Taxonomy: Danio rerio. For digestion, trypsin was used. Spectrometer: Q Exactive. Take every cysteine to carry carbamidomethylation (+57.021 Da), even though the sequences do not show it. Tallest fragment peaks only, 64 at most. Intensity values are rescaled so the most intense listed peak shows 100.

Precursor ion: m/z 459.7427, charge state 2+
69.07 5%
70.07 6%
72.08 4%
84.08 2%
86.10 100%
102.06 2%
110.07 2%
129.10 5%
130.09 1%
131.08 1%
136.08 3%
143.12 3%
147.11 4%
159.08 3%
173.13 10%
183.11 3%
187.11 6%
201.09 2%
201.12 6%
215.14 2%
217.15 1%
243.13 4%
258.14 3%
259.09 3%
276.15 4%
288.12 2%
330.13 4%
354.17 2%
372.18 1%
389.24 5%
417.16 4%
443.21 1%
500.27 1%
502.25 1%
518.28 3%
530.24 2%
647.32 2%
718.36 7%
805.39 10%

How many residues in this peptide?
Residue count: 8.

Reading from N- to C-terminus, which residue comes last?
Lysine (K)

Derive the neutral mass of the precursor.
917.471 Da [(m/z − 1.00728) × 2].

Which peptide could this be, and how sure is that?
ISAEELEK, probability 0.98

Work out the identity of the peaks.
imm. K-NH3 = 84.08 | imm. L/I = 86.10 | imm. E = 102.06 | y_1-H2O = 129.10 | y_1-NH3 = 130.09 | SA-CO internal = 131.08 | y_1 = 147.11 | SA internal = 159.08 | a_2 = 173.13 | b_2-H2O = 183.11 | AE internal = 201.09 | b_2 = 201.12 | EL-CO internal = 215.14 | EL internal = 243.13 | y_2-H2O = 258.14 | EE internal = 259.09 | y_2 = 276.15 | SAE internal = 288.12 | AEE internal = 330.13 | EEL-H2O internal = 354.17 | EEL internal = 372.18 | y_3 = 389.24 | SAEE internal = 417.16 | AEEL internal = 443.21 | y_4-H2O = 500.27 | a_5 = 502.25 | y_4 = 518.28 | b_5 = 530.24 | y_5 = 647.32 | y_6 = 718.36 | y_7 = 805.39